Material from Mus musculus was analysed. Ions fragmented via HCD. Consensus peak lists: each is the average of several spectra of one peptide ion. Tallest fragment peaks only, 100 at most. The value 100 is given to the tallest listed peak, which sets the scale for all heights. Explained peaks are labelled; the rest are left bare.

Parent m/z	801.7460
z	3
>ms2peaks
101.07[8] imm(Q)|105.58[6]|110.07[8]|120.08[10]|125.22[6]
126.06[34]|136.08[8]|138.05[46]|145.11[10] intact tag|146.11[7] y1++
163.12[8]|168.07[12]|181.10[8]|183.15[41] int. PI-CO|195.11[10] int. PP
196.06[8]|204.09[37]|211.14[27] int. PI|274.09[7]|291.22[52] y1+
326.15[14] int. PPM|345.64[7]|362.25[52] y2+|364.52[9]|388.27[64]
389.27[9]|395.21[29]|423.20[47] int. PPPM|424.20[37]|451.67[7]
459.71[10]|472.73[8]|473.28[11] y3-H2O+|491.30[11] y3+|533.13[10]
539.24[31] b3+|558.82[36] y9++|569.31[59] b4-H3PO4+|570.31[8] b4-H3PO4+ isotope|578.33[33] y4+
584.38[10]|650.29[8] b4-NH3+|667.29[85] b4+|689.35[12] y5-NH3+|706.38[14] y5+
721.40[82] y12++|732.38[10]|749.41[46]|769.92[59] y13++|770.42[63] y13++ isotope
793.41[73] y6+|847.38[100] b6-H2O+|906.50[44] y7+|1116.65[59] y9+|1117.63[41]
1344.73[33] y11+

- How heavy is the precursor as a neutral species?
  Neutral mass: 2402.216 Da; formula: (m/z − 1.00728) × 3.

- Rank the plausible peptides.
  [iTRAQ4plex]-S[Phospho]LNQPTPPPMPILSQSEAK[iTRAQ4plex] - 99%

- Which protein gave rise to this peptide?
  Microtubule-actin cross-linking factor 1, isoforms 6/7 (Macf1, Q69ZZ9), residues 2884 to 2902.

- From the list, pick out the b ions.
  b3 and b4.

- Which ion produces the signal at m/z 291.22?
  m/z 291.22, ion y1+, the last residue (K), charge 1+.

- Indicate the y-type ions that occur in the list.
  y1, y2, y3, y4, y5, y6, y7, y9, y11, y12 and y13.